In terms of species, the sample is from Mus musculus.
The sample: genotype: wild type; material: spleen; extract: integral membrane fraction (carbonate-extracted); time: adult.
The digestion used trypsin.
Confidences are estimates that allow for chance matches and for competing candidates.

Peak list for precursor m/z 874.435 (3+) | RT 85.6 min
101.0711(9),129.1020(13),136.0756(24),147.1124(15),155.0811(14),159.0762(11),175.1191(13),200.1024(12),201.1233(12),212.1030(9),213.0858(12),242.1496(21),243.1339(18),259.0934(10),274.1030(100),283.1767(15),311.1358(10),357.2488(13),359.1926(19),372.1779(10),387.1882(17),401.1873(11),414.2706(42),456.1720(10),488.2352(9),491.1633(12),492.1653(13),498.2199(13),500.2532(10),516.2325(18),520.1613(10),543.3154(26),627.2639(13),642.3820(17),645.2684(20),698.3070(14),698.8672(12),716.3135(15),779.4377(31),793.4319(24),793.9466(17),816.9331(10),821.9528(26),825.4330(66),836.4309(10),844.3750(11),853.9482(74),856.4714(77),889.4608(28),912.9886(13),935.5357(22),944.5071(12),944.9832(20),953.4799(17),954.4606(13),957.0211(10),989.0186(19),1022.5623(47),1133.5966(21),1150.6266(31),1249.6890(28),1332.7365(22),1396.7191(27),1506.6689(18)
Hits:
- TGDLEEAQAGPGVM(ox)VQSGVHVEGPLK (confidence 99%)
Modifications: oxidation on M14 | Molecular formula: C111H181N31O40S | Calculated mass: 2620.2803 Da | Share of listed intensity explained: 74% | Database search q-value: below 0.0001 | Protein's organism: Mus musculus | Measured neutral mass: 2620.283 Da
Ions assigned: 101.0711 [Q immonium] | 129.1020 [y(1)-H2O] | 147.1124 [y(1)] | 155.0811 [internal-GP] | 159.0762 [b(2)] | 200.1024 [internal-AQ] | 212.1030 [internal-GPG] | 243.1339 [internal-LE] | 259.0934 [internal-EE] | 274.1030 [b(3)] | 357.2488 [y(3)] | 359.1926 [a(4)] | 372.1779 [internal-LEE] | 387.1882 [b(4)] | 401.1873 [internal-PGVM(ox)] | 414.2706 [y(4)] | 488.2352 [a(5)] | 498.2199 [b(5)-H2O] | 500.2532 [internal-PGVM(ox)V] | 516.2325 [b(5)] | 543.3154 [y(5)] | 627.2639 [b(6)-H2O] | 642.3820 [y(6)] | 645.2684 [b(6)] | 698.3070 [b(7)-H2O] | 698.8672 [y(13)^2] | 716.3135 [b(7)] | 779.4377 [y(7)] | 816.9331 [y(16)-NH3^2] | 821.9528 [y(17)-CH4SO^2] | 825.4330 [y(16)^2] | 844.3750 [b(8)] | 853.9482 [y(17)^2] | 889.4608 [y(18)^2] | 935.5357 [y(9)] | 944.5071 [y(19)-H2O^2] | 944.9832 [y(19)-NH3^2] | 953.4799 [y(19)^2] | 957.0211 [y(20)-CH4SO^2] | 989.0186 [y(20)^2] | 1022.5623 [y(10)] | 1133.5966 [y(11)-NH3] | 1150.6266 [y(11)] | 1249.6890 [y(12)] | 1396.7191 [y(13)]